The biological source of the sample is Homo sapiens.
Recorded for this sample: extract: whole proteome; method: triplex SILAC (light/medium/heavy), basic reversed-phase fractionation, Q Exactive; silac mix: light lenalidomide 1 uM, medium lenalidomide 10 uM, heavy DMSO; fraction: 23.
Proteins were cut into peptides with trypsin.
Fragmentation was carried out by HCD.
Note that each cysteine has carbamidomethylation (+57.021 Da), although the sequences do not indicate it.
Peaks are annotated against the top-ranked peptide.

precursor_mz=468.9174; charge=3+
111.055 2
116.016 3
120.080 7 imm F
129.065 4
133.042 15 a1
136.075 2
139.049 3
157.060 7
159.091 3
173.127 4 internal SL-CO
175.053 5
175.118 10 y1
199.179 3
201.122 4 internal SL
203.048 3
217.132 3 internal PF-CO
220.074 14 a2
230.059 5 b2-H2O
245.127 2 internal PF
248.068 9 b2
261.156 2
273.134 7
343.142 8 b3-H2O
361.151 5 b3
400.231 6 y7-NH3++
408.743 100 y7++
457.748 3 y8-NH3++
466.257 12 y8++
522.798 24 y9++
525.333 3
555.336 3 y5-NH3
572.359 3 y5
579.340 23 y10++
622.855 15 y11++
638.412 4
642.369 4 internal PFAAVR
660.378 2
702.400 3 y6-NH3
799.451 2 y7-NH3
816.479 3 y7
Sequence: CSLLDPFAAVRR - 99%
Mods: only the fixed ones; Chemical formula: C61H101N19O17S; Monoisotopic mass: 1403.7344 Da; Precursor mass error: -2.8 ppm; Intensity explained: 85%; Bonds covered: 7 of 11; From protein: Dynein axonemal assembly factor 5 (DNAAF5, Q86Y56); Location: 173-184; Precursor neutral mass: 1403.730 Da